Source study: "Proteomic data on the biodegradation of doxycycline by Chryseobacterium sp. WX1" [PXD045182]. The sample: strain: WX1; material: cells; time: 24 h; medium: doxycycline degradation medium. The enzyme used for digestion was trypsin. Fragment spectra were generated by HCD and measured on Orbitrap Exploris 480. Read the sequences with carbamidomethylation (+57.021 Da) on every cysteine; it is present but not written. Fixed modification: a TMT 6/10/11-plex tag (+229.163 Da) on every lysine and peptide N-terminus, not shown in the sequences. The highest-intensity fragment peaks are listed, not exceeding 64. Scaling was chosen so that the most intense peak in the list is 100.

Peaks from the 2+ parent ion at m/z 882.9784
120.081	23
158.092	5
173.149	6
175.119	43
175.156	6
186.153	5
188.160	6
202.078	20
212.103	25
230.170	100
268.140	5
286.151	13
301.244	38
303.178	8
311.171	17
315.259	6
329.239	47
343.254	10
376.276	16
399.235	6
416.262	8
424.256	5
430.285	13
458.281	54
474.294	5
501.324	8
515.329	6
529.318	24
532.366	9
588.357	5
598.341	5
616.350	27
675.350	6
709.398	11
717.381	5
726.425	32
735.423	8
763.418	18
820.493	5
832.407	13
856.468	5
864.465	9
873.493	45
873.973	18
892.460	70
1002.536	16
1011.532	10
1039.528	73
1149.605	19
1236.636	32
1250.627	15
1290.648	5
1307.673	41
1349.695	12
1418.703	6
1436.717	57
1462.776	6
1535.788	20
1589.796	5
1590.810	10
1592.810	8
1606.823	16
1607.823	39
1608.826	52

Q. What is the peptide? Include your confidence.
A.
1. VEASFEFPNVIQR: secure, 99%

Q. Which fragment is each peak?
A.
120.081: F immonium
158.092: y1-NH3
175.119: y1
212.103: int PN
230.170: intact tag
286.151: y2-NH3
301.244: a1
303.178: y2
311.171: int PNV
329.239: b1
399.235: y3-NH3
416.262: y3
424.256: int PNVI
430.285: a2
458.281: b2
501.324: a3
515.329: y4
529.318: b3
588.357: a4
598.341: b4-H2O
616.350: b4
709.398: y6-NH3
726.425: y6
735.423: a5
763.418: b5
856.468: y7-NH3
864.465: a6
873.493: y7
873.973: parent-H2O²⁺
892.460: b6
1002.536: y8
1011.532: a7
1039.528: b7
1149.605: y9
1236.636: y10
1250.627: b9
1290.648: y11-NH3
1307.673: y11
1349.695: b10
1418.703: y12-H2O
1436.717: y12
1462.776: b11

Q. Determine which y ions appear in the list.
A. y1, y2, y3, y4, y6, y7, y8, y9, y10, y11 and y12.